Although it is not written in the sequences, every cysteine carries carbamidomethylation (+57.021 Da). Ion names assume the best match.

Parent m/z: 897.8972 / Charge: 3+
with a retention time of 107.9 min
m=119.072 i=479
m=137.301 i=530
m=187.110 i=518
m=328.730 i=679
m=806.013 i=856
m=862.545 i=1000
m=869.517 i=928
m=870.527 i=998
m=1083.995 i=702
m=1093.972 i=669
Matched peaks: 869.517 = y8, 806.013 = b15^2+, 862.545 = b16^2+ +L, 870.527 = y8 isotope
Assignment: GKRVVFLKQLASGLLLVTGPLVLNR
Assignment confidence: about even
Measured neutral mass: 2690.670 Da

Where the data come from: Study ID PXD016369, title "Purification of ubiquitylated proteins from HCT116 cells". The sample material stems from Homo sapiens. Experimental condition: strain: HCT116; material: cells; health: colon carcinoma; treatment: untreated; dose: 0 M; time: 0 min; extract: di-Gly peptide enrichment of TUBE-captured ubiquitylated proteins. The proteins were cleaved with trypsin. The instrument in this experiment was Q Exactive.